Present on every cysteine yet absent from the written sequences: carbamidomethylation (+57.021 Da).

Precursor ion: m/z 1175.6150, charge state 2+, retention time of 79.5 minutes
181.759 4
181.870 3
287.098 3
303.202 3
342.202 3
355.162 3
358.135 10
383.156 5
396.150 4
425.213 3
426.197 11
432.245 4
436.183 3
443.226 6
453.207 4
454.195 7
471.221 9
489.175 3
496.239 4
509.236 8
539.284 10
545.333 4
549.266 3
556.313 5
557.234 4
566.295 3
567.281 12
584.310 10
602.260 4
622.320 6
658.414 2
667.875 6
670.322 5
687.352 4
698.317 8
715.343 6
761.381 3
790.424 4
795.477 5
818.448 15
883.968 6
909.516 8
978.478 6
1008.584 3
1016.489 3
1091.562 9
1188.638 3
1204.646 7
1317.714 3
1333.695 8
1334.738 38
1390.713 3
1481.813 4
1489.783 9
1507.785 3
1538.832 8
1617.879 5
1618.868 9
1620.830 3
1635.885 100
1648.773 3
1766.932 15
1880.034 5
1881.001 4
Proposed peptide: AGNDLLMPGFPTQVNHIIEGVK (99%)
PTMs: none
Molecular formula: C105H168N28O31S
Precursor mass error: +0.1 ppm
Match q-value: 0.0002
Precursor neutral mass: 2349.215 Da
Order not shown by the fragments: A1-D4, P11-Q13, G20-K22
Assigned peaks: int(GND) 287.10 | y3+ 303.20 | int(DLL) 342.20 | b4+ 358.14 | y4+ 432.25 | a5+ 443.23 | b5-H2O+ 453.21 | b5-NH3+ 454.20 | b5+ 471.22 | y5+ 545.33 | a6+ 556.31 | b6-H2O+ 566.30 | b6-NH3+ 567.28 | b6+ 584.31 | y6+ 658.41 | y12++ 667.88 | a7+ 687.35 | b7-NH3+ 698.32 | b7+ 715.34 | y7+ 795.48 | y15++ 818.45 | y16++ 883.97 | y8+ 909.52 | y9+ 1008.58 | b10+ 1016.49 | y12-NH3+ 1317.71 | y12+ 1334.74 | y13+ 1481.81 | y14+ 1538.83 | y15-H2O+ 1617.88 | y15-NH3+ 1618.87 | y15+ 1635.89 | y16+ 1766.93 | y17+ 1880.03

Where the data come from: The specimen is from Segatella baroniae B14. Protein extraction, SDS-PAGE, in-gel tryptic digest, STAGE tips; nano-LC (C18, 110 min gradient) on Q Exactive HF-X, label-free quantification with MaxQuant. Conditions of this sample: strain: B14; material: cells; medium: M2-B. The sample was digested using trypsin. Which fragmentation method? HCD.